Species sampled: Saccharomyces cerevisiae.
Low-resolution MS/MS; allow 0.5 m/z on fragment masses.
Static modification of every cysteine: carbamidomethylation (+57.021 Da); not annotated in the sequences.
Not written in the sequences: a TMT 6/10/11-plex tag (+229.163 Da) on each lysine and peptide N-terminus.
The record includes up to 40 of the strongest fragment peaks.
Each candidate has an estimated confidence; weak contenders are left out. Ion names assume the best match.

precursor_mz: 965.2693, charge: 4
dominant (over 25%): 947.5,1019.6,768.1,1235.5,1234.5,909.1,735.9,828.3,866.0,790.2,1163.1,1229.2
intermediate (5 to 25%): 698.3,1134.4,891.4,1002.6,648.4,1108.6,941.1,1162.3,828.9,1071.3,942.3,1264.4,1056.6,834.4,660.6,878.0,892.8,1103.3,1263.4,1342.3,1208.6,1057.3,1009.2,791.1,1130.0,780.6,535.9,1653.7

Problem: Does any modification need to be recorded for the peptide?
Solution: No.

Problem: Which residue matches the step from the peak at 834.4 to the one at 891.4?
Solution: The distance between the peaks is 57.0, which fits the residue mass of glycine (G), 57.0.

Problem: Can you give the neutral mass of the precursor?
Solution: 3857.048 Da, obtained as 4 × (m/z − 1.00728).

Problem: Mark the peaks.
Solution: 648.4 [y_5], 834.4 [y_7], 891.4 [y_8], 1019.6 [y_9], 1134.4 [y_10], 1263.4 [y_11], 1653.7 [y_14], 1130.0 [y_26^3], 535.9 [b_6^2], 768.1 [b_10^2], 1103.3 [b_14^2], 735.9 [b_14^3], 790.2 [b_15^3], 828.3 [b_16^3], 866.0 [b_17^3], 909.1 [b_18^3], 947.5 [b_19^3], 1009.2 [b_21^3], 1108.6 [b_24^3], 1162.3 [b_25^3 or y_18^2]

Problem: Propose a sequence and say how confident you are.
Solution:
1. EILAGKYGEDSKLIYNLEDQGGELCSLR [0.99]

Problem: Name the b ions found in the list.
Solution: b6, b10, b14, b15, b16, b17, b18, b19, b21 and b24.

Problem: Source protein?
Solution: Histidine--tRNA ligase, mitochondrial (HTS1, P07263), residues 100 to 127.

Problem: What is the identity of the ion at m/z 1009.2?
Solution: The identity of the m/z 1009.2 peak is b_21^3: the first 21 residues (EILAGKYGEDSKLIYNLEDQG), charge 3+.

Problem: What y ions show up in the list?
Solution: y5, y7, y8, y9, y10, y11, y14 and y26.